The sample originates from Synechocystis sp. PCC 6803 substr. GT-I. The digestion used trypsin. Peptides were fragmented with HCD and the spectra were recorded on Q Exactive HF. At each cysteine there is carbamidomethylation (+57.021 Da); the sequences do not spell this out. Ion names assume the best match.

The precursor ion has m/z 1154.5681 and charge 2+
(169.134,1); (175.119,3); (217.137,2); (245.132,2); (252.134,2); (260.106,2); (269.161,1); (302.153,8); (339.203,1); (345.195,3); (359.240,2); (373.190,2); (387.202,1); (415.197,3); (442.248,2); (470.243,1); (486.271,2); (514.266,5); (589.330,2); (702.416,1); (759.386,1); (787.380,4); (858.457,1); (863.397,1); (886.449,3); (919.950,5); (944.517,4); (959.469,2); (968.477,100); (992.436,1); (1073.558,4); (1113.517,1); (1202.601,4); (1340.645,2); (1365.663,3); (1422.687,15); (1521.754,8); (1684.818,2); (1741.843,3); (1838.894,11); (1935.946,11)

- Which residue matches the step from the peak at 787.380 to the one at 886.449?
  For a gap of 99.069, the match is valine (V), with residue mass 99.068.

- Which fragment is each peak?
  968.477 y18++; 1422.687 y13; 1838.894 y17; 1935.946 y18; 1521.754 y14; 302.153 b3; 919.950 y17++; 514.266 internal PPGYV; 944.517 y9; 1202.601 y11; 1073.558 y10; 787.380 b8; 415.197 internal PPGY; 345.195 a4; 175.119 y1; 1741.843 y16; 886.449 b9; 1365.663 y12; 1684.818 y15; 373.190 b4; 217.137 a2; 359.240 y3; 959.469 y18-H2O++; 245.132 b2; 442.248 a5; 589.330 y5; 260.106 internal MGA; 252.134 internal PPG; 702.416 y6; 759.386 a8; 470.243 b5; 858.457 a9

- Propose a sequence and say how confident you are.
  LMGAPPGYVGYEEGGQLTEAIR
Assignment confidence: 99%

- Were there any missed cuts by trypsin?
  No site was missed.

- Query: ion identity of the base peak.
  At m/z 968.477: y18++, corresponding to the last 18 residues (PPGYVGYEEGGQLTEAIR), charge 2+.

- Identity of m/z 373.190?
  The peak at m/z 373.190 is assigned to b4, which represents the first 4 residues (LMGA), charge 1+.

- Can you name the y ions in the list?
  y1, y3, y5, y6, y9, y10, y11, y12, y13, y14, y15, y16, y17 and y18.